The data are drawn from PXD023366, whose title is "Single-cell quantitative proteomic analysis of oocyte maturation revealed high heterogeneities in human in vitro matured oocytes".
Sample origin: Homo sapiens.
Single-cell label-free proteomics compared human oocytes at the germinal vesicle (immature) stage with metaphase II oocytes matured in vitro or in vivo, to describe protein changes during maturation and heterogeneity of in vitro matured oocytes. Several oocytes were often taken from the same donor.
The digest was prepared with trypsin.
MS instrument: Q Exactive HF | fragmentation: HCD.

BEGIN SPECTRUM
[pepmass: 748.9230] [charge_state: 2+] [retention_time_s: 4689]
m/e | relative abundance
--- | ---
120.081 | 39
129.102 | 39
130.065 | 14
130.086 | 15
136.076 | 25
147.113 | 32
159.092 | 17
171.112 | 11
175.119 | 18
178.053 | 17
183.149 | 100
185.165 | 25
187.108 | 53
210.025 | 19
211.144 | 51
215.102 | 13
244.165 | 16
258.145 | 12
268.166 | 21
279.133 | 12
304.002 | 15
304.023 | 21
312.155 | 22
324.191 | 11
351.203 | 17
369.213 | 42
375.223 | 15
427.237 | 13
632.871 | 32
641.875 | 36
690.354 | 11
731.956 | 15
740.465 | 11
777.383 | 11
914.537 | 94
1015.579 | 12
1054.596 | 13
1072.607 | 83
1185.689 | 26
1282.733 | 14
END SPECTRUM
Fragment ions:
m/z 147.113: y1 +K
m/z 375.223: y3 +VE
m/z 914.537: y8
m/z 1015.579: y9 +T
m/z 1072.607: y10 +G
m/z 1185.689: y11 +L
m/z 1282.733: y12 +P
m/z 641.875: y12(2+)
m/z 215.102: b2 +DV
m/z 312.155: b3 +P
m/z 129.102: y1-H2O
m/z 130.086: y1-NH3
m/z 258.145: y2-H2O
m/z 1054.596: y10-H2O
m/z 632.871: y12-H2O(2+)
m/z 187.108: a2
m/z 171.112: internal-LG
m/z 183.149: internal-PL-CO
m/z 211.144: internal-PL
m/z 268.166: internal-PLG
m/z 369.213: internal-PLGT
m/z 427.237: internal-PLCI
Candidate: DVPLGTPLCIIVEK 99%
Modified residues: none
Chemical formula: C68H117N15O20S
Calculated mass: 1495.8320 Da
Mass error: -0.4 ppm
Cleavages seen: 7 of 13
Observed mass: 1495.831 Da
Stretches of unproven order: D1-V2, P7-I11, V12-E13